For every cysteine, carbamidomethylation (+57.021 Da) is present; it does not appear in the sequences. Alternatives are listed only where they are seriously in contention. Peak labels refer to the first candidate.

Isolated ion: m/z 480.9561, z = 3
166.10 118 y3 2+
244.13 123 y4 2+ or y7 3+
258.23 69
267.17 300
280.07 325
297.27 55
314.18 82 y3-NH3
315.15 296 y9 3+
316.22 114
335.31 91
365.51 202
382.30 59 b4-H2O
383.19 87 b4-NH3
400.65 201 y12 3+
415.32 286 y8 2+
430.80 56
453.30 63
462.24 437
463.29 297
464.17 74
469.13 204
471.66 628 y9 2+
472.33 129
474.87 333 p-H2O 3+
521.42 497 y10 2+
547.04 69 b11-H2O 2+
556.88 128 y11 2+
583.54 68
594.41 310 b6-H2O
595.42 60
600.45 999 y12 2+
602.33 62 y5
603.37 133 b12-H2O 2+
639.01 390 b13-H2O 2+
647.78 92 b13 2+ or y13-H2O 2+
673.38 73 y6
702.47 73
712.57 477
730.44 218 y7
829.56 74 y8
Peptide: QISAVIVGADRIAK
How sure: almost certain
Molecular formula: C63H113N19O19; Share of listed intensity explained: 63%; Backbone bonds with an ion: 9 of 13; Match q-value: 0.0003; Source protein: Methylthioribose-1-phosphate isomerase (mtnA, O31662); Species: Bacillus subtilis; Precursor neutral mass: 1439.846 Da

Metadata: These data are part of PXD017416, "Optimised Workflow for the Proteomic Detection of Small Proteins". The biological material was derived from Bacillus subtilis subsp. subtilis str. 168. Sample details: strain: 168 trp+; material: cells (intracellular proteins); extract: Lys-C digest; method: LTQ Orbitrap Elite, CID. Fragmentation method: CID. The fragment scans are low resolution (about ±0.5 m/z).